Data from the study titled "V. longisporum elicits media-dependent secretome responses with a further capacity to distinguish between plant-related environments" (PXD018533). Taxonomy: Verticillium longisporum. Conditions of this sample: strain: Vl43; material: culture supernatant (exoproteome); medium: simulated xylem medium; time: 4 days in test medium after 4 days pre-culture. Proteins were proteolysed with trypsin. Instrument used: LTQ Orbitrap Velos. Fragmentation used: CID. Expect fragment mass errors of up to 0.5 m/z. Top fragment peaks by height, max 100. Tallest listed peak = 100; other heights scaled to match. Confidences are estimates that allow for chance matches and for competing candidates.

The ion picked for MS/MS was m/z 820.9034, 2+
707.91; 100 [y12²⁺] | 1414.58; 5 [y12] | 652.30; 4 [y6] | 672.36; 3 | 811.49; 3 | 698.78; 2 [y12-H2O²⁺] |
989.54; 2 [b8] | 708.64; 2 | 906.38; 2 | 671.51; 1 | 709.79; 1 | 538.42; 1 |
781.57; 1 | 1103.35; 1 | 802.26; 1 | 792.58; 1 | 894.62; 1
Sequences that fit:
1) IIPEFM[Oxidation]LQ[Deamidated]GGDFTR 90%
Mods: oxidation on M6 and deamidation on Q8; Theoretical neutral mass: 1639.7916 Da; Intensity explained: 86%; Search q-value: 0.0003; Residues whose order the peaks leave open: P3-Q8, G9-R14